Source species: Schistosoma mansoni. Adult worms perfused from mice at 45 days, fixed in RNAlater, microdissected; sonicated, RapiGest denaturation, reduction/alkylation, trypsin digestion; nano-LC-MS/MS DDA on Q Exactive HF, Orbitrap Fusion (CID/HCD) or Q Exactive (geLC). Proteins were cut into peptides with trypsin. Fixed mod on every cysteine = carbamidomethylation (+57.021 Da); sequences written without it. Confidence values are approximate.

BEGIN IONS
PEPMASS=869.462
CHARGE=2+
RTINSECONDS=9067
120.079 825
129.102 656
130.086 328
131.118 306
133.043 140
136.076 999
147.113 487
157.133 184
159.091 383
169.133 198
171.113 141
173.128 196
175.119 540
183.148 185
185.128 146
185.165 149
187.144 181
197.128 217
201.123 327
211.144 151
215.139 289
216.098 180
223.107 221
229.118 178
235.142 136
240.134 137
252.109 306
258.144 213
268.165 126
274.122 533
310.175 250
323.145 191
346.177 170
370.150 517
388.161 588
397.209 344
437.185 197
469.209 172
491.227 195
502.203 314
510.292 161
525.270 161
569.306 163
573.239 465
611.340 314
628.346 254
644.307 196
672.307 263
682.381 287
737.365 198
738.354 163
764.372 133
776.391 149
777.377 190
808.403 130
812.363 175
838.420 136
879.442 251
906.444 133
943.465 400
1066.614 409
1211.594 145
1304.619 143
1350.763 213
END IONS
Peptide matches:
1) SYHNAVSALLATLSYK, probability 99%
Modified residues: none | Backbone bonds with an ion: 11 of 15 | Observed mass: 1736.909 Da | Residues whose order the peaks leave open: S1-H3, S7-L9
Peaks accounted for: 129.102 [y1-18], 130.086 [y1-17], 136.076 [immonium Y], 147.113 [y1], 223.107 [a2], 240.134 [int. AVS-18], 258.144 [int. AVS], 310.175 [y2], 323.145 [int. HNA], 370.150 [b3-18], 388.161 [b3], 397.209 [y3], 502.203 [b4], 510.292 [y4], 573.239 [b5], 611.340 [y5], 672.307 [b6], 682.381 [y6], 812.363 [b8-18], 943.465 [b9], 1066.614 [y10], 1211.594 [b12-17], 1350.763 [y13]